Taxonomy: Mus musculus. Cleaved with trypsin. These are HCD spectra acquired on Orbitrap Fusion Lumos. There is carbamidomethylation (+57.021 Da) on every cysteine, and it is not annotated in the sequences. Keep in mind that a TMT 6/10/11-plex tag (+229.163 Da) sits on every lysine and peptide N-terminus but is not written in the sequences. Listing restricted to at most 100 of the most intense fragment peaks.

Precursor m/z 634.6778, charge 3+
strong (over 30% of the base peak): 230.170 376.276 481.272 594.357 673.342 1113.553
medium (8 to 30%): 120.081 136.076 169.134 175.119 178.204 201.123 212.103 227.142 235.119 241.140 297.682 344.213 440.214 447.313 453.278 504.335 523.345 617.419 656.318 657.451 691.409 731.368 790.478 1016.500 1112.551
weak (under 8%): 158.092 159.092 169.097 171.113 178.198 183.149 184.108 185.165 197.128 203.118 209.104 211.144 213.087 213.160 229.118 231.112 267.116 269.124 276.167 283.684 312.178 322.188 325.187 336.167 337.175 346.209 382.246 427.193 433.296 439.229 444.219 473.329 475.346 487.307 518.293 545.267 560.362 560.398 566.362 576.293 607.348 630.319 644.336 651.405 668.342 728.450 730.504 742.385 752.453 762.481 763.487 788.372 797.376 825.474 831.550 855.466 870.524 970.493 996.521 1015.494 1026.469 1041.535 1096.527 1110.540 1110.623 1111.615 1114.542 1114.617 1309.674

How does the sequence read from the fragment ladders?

Since the precursor at m/z 634.6778 has charge 3+, its neutral mass is 1901.012 Da.

Take water plus a proton (19.018) as the start and read the y series from the C-terminus:
y1 175.119: +156.101 = R
y3 439.229: +264.110 = tentatively T + Y, order unknown
y4 576.293: +137.064 = H
y5 673.342: +97.049 = P
y6 788.372: +115.030 = D
y8 1015.494: +227.122 = tentatively A + R, or L/I + N, or Q + V, order unknown
y9 1112.551: +97.057 = P
From the final y ion to the whole peptide (MH+): 789.47 = a gap of unknown composition

b-ion ladder, read starting at the N-terminus, from a single proton (1.007):
b1 344.213: +343.206 = N with the terminal +229.16
b2 481.272: +137.059 = H
b3 594.357: +113.085 = L/I
b4 691.409: +97.052 = P
b5 790.478: +99.069 = V

Reading, N- to C-terminus: NHLPVP{227.122}DPH{264.110}R (unresolved stretches are given as masses). L = Leu or Ile.

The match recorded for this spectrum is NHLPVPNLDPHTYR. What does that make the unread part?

The gap of 227.122 is NL, calculated 227.127.
The gap of 264.110 is TY, calculated 264.111.
Calculated mass 1901.011 Da; observed 1901.012 Da.

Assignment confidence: very high, 99%
Interpreted peaks:
136.08,immonium Y
158.09,y1-17
169.13,internal PV-28
175.12,y1
183.15,internal LP-28
184.11,internal PN-28
197.13,internal PV
201.12,internal LD-28
211.14,internal LP
212.10,internal PN
213.09,internal DP
229.12,internal LD
230.17,tag ion
235.12,internal PH
241.14,b2^2+
297.68,b3^2+
325.19,internal PNL
336.17,internal PHT
337.18,y5^2+
344.21,b1
346.21,b4^2+
439.23,y3
440.21,internal PNLD
453.28,a2
481.27,b2
566.36,a3
576.29,y4
594.36,b3
656.32,y5-17
673.34,y5
691.41,b4
762.48,a5
788.37,y6
790.48,b5
1015.49,y8
1112.55,y9